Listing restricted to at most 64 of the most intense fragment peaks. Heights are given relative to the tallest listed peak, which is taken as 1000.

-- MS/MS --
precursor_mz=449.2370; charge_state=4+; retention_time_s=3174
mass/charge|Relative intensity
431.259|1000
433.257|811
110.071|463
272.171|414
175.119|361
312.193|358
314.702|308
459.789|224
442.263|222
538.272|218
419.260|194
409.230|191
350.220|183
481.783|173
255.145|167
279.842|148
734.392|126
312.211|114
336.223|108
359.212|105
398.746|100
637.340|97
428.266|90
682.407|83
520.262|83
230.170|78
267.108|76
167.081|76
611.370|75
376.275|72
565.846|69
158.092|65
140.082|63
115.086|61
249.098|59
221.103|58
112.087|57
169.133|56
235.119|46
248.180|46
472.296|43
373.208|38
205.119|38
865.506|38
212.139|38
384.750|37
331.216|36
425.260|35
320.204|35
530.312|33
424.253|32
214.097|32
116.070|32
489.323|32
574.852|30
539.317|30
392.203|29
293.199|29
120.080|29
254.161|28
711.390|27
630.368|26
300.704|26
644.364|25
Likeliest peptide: (+229.16)-ELRAPS(+79.97)PPVEHPR (prob. 0.99)
Mods: a TMT 6/10/11-plex tag on the N-terminus and phosphorylation on S6
Elemental formula: C73[13C]4H126N22[15N]O24P
Calculated monoisotopic mass: 1792.9188 Da
Precursor error: +0.0 ppm
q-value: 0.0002
Source protein: Proline and serine-rich protein 2 (PROSER2, Q86WR7)
Taxon: Homo sapiens
Explained peaks: imm H = 110.071, imm R-NH3 = 112.087, y1-NH3+ = 158.092, y1+ = 175.119, y3++ = 205.119, intact tag = 230.170, int HP = 235.119, int EH-H2O = 249.098, y2-H2O+ = 254.161, y2-NH3+ = 255.145, int EH = 267.108, y2+ = 272.171, b3++ = 314.702, a1+ = 331.216, b4++ = 350.220, b1+ = 359.212, y3-NH3+ = 392.203, b5++ = 398.746, y3+ = 409.230, b6-H3PO4++ = 433.257, b2+ = 472.296, b7-H3PO4++ = 481.783, y4-H2O+ = 520.262, b8-H3PO4++ = 530.312, y4+ = 538.272, b3-NH3+ = 611.370, y5+ = 637.340, b10-H3PO4++ = 644.364, b4-NH3+ = 682.407, y6+ = 734.392, b6-H3PO4+ = 865.506

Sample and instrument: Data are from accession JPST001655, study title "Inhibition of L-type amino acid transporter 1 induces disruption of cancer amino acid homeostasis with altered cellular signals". Organism of origin: Homo sapiens. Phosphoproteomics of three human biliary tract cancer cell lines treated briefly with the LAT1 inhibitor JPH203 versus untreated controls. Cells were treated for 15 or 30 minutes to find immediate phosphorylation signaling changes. Experimental condition: material: biliary tract cancer cells; strain: KKU-100; time: 15 min; extract: Fe(III)-IMAC phosphopeptide enrichment. Proteolysis was carried out with trypsin. Instrument = Q Exactive.